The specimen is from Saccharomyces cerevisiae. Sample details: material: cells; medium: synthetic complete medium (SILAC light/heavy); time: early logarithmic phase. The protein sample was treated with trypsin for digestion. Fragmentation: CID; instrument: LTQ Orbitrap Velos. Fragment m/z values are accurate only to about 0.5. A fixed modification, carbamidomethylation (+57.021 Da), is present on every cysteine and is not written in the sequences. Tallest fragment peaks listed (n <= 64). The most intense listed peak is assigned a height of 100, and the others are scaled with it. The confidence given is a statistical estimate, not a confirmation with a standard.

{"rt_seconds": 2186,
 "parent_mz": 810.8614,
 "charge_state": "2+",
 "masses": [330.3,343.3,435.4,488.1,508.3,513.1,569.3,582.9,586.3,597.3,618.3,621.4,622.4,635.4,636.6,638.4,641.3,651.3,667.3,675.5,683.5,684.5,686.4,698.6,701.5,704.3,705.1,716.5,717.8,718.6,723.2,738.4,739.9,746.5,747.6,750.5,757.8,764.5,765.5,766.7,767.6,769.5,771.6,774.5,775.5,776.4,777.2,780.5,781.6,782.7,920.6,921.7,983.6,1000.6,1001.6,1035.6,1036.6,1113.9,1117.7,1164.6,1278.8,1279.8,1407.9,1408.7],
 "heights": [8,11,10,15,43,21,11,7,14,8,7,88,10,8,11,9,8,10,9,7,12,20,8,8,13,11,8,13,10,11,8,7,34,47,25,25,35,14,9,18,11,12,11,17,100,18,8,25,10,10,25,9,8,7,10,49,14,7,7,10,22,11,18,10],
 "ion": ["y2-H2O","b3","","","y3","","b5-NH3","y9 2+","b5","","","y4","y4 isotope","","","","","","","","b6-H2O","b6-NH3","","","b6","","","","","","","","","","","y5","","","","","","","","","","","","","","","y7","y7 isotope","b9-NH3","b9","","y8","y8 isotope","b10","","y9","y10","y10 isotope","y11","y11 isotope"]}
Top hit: NVENEDIGELCYR[Label:13C(6)15N(4)] (firm, 99%)
Calculated mass: 1619.7125 Da; Precursor mass error: -2.6 ppm; Bonds covered: 8 of 12; Precursor neutral mass: 1619.708 Da